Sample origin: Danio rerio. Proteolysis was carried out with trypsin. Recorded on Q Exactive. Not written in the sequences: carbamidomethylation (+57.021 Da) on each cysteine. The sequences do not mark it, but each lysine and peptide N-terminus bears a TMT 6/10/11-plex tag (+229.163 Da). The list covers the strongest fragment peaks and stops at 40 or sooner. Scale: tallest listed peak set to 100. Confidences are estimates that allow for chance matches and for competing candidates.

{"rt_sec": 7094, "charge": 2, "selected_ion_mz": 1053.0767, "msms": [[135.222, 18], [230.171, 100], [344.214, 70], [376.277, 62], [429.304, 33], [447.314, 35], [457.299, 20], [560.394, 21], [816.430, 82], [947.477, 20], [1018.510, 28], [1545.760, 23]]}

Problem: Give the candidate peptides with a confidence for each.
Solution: NLTEEMAALDDIIAK
Posterior probability: 0.99

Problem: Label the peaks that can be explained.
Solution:
mz,ion
376.28,y1
447.31,y2
560.39,y3
344.21,b1
457.30,b2
816.43,b5
947.48,b6
1018.51,b7
1545.76,b12
429.30,a2
230.17,tag ion

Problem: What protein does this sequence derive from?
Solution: Myosin heavy chain 7 (myh7, F1QZW1), residues 979 to 993; it is shared, with other genes numbering 1.